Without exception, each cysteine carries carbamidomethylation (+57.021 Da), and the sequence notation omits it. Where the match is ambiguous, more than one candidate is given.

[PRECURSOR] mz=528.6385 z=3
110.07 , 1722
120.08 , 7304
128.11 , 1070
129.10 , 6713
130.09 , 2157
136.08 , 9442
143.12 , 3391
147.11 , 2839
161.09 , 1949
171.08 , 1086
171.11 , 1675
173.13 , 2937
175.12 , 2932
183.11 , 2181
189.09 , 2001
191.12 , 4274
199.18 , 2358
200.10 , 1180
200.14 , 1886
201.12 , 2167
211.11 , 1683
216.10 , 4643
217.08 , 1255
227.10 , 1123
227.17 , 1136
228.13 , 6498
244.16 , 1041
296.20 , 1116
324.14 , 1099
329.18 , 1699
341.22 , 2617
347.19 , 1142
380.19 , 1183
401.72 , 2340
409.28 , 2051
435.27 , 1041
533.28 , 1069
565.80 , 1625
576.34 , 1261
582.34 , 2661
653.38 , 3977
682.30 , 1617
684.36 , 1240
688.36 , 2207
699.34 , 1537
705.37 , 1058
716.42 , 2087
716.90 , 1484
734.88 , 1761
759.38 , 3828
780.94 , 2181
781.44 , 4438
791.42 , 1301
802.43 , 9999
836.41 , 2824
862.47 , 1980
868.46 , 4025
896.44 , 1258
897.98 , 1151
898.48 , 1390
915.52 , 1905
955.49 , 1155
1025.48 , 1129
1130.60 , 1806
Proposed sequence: LNLISQLPEAEKTK
Match confidence: almost certain
Modifications: none
Formula: C70H122N18O23
Explained intensity: 30%
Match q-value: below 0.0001
Order taken from the database: L1-N2, S5-Q6, A10-T13
Labelled peaks: {"147.11": "y1", "576.34": "y5", "705.37": "y6", "802.43": "y7", "401.72": "y7++", "915.52": "y8", "1130.60": "y10", "565.80": "y10++", "228.13": "b2", "341.22": "b3", "129.10": "y1-H2O", "130.09": "y1-NH3", "898.48": "y8-NH3", "211.11": "b2-NH3", "200.14": "a2", "329.18": "int(ISQ)"}

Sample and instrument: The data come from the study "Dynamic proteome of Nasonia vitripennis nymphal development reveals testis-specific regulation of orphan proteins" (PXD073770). The analysed material came from Nasonia vitripennis. The protease here was trypsin. Instrument = Q Exactive HF.